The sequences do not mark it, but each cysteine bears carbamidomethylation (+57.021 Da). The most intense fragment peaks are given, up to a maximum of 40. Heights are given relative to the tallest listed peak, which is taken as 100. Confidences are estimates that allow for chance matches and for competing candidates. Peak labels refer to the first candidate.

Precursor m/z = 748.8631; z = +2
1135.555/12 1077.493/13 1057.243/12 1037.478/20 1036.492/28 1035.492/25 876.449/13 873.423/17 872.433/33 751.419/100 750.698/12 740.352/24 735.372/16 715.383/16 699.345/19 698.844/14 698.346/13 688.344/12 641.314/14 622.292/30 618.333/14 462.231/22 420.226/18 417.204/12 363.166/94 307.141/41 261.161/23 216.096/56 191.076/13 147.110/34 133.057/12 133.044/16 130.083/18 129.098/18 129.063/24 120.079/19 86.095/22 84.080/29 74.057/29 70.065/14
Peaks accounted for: 307.14 is y(2), 420.23 is y(3), 622.29 is y(5), 735.37 is y(6), 872.43 is y(7), 1035.49 is y(8), 641.31 is y(10)(2+), 698.35 is y(11)(2+), 216.10 is b(2), 363.17 is b(3), 462.23 is b(4), 1077.49 is b(9), 740.35 is precursor-17(2+), 84.08 is imm K-17, 86.10 is imm L/I, 120.08 is imm F, 133.04 is imm C(cam), 698.84 is y(11)(2+) isotope, 699.35 is y(11)(2+) 2nd isotope, 1036.49 is y(8) isotope
Rank 1: TNFVYHLSDLCK
Estimated confidence: 99%
Mods: only the fixed ones
Chemical formula: C67H101N17O20S
Mass error: -0.9 ppm
Bonds covered: 9 of 11
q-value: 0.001
From protein: Joining chain of multimeric IgA and IgM (JCHAIN, A0A8D0VP72)
Residues: 110-121
Observed mass: 1495.712 Da
Order not fixed by the main ion series: S8-D9, C11-K12

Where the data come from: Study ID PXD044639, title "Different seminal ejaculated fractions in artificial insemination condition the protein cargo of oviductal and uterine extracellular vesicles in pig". Sample source (organism): Sus scrofa domesticus. Sows were inseminated with one of three cumulative boar ejaculate fractions (F1 sperm-rich fraction; F2 F1 plus intermediate fraction; F3 F2 plus post-sperm-rich fraction) or left non-inseminated as controls, with five sows per group. Six days later, extracellular vesicles were isolated from oviductal and uterine flushings and their protein cargo was profiled. These runs appear to be oviductal samples, with the four groups coded A–D. Oviductal flushing EVs isolated by serial ultracentrifugation; in-solution trypsin digestion with ProteaseMax, DTT/IAA; AdvanceBio Peptide Mapping C18 column, 0–40% acetonitrile gradient; Agilent 6550 Q-TOF, positive ESI, auto MS/MS. Conditions of this sample: strain: Large White x Landrace crossbred sows; time: day 6 after onset of estrus or insemination; method: Agilent 6550 Q-TOF, reversed-phase C18, positive ESI, auto MS/MS. Protein digestion was performed with trypsin. The fragmentation method was CID.